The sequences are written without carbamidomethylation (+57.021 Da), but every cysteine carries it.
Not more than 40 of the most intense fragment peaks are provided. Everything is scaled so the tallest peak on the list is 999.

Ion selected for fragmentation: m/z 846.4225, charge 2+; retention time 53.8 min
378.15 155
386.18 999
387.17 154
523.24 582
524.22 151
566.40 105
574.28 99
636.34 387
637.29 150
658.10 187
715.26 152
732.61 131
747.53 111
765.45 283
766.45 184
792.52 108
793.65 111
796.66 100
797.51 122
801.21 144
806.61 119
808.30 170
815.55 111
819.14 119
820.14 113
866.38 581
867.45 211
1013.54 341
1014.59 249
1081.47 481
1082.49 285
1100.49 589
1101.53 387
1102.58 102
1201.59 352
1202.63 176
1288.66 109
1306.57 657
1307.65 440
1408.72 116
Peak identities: 378.15 -> b(3) | 386.18 -> y(4) | 387.17 -> y(4) 13C | 523.24 -> y(5) | 524.22 -> y(5) 13C | 574.28 -> b(5)-H2O | 636.34 -> y(6) | 637.29 -> y(6) 13C | 658.10 -> y(12)++ | 715.26 -> y(13)++ | 765.45 -> y(7) | 808.30 -> b(7)-H2O | 866.38 -> y(8) | 867.45 -> y(8) 13C | 1013.54 -> y(9) | 1014.59 -> y(9) 13C | 1100.49 -> y(10) | 1101.53 -> y(10) 13C | 1201.59 -> y(11) | 1202.63 -> y(11) 13C | 1288.66 -> b(11)-H2O | 1306.57 -> b(11) | 1307.65 -> b(11) 13C
Possible peptides:
1. VYDLTSFTELHPGGR: 0.99
Modified residues: none | Calculated mass: 1690.8315 Da | Bonds covered: 10 of 14

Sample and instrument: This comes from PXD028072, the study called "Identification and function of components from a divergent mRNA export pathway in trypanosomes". Source organism: Trypanosoma cruzi Dm28c. Sample conditions: strain: Dm28c; genotype: wild type. The proteins were cleaved with trypsin. Acquisition instrument: LTQ Orbitrap XL ETD. Fragment m/z values are accurate only to about 0.5.